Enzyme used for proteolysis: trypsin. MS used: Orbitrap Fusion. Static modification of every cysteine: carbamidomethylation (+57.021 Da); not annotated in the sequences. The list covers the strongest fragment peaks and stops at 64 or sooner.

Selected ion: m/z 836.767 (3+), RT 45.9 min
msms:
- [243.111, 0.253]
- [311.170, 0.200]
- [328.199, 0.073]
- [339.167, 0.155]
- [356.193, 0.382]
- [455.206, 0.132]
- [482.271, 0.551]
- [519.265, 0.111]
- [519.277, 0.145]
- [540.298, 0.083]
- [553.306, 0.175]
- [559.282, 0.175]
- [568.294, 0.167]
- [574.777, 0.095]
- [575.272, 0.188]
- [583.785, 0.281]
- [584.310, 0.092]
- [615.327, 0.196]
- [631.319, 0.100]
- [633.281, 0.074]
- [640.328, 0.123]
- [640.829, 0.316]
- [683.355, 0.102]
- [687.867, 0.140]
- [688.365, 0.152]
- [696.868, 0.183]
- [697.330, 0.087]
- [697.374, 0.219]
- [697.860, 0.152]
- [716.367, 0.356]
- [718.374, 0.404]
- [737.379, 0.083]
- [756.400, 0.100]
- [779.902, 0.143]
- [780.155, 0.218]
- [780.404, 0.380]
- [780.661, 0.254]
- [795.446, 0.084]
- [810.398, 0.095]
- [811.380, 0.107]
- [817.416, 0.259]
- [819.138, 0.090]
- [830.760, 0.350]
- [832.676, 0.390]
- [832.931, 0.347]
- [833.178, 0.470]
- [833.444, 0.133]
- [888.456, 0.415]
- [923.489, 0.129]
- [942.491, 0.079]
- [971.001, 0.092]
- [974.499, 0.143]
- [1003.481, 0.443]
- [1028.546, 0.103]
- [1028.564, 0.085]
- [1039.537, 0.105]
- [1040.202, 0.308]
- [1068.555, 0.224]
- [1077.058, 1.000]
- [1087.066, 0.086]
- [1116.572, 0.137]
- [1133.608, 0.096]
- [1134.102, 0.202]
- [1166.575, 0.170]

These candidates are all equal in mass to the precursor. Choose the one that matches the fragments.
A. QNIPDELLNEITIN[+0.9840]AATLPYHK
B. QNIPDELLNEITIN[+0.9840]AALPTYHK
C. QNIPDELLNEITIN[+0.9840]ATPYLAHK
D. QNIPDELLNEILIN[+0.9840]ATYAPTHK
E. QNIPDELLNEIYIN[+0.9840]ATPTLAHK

Option D: QNIPDELLNEILIN[+0.9840]ATYAPTHK. Totals of matched b and y ions: 10 for A, 10 for B, 10 for C, 17 for D and 10 for E.

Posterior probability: 0.98
Ion assignments: 243.111 is b2; 328.199 is a3; 339.167 is b3-NH3; 356.193 is b3; 482.271 is y4; 553.306 is y5; 568.294 is int. PDELL; 615.327 is y11(2+); 716.367 is y6; 718.374 is y19(3+); 810.398 is b7; 817.416 is y7; 830.760 is p-H2O(3+); 888.456 is y8; 923.489 is b8; 971.001 is y17(2+); 1003.481 is y9; 1028.546 is y18(2+); 1068.555 is y19-NH3(2+); 1077.058 is y19(2+); 1116.572 is y10; 1133.608 is y20(2+); 1134.102 is y20(2+) M+1; 1166.575 is b10